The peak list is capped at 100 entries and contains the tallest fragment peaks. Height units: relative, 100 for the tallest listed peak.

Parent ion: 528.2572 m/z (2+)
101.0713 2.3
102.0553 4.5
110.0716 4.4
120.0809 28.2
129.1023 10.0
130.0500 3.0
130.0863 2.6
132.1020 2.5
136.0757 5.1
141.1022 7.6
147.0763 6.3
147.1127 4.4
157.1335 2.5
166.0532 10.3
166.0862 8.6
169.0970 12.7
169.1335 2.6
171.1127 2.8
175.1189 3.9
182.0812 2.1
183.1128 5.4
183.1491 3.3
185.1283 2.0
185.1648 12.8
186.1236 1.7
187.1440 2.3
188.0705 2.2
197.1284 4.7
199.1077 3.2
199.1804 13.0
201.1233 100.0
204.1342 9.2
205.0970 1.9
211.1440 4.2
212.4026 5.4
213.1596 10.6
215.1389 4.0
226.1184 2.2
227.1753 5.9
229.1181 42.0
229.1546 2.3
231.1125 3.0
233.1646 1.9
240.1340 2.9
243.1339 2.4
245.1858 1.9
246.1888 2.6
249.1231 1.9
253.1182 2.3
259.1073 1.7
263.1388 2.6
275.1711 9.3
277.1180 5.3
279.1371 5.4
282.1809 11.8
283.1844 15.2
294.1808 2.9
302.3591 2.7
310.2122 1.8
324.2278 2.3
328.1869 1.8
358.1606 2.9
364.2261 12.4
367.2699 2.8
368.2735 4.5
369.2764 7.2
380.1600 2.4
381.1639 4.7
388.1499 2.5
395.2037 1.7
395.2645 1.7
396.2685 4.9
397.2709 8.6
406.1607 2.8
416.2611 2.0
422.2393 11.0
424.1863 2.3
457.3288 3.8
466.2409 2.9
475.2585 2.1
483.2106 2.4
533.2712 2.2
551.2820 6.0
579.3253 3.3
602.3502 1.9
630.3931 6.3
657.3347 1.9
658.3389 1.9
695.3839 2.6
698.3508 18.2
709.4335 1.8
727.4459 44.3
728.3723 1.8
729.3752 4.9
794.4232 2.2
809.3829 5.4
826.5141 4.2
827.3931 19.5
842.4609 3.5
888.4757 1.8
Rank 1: DLEFEFAGK
Match confidence: 0.99
Competing matches: none close
Modifications: none | Monoisotopic mass: 1054.4971 Da | Measured neutral mass: 1054.500 Da
Peak labels: 147.1127 (y1), 204.1342 (y2), 275.1711 (y3), 422.2393 (y4), 551.2820 (y5), 698.3508 (y6), 827.3931 (y7), 229.1181 (b2), 358.1606 (b3), 129.1023 (y1-H2O), 130.0863 (y1-NH3), 186.1236 (y2-H2O), 533.2712 (y5-H2O), 809.3829 (y7-H2O), 201.1233 (a2), 388.1499 (internal EFE-H2O), 406.1607 (internal EFE), 424.1863 (internal FEF), 102.0553 (immonium E), 120.0809 (immonium F)

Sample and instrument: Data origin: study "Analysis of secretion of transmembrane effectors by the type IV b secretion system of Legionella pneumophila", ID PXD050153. The sample is from Legionella pneumophila. Protease for the digest: trypsin. Spectra from Q Exactive, fragmentation method HCD.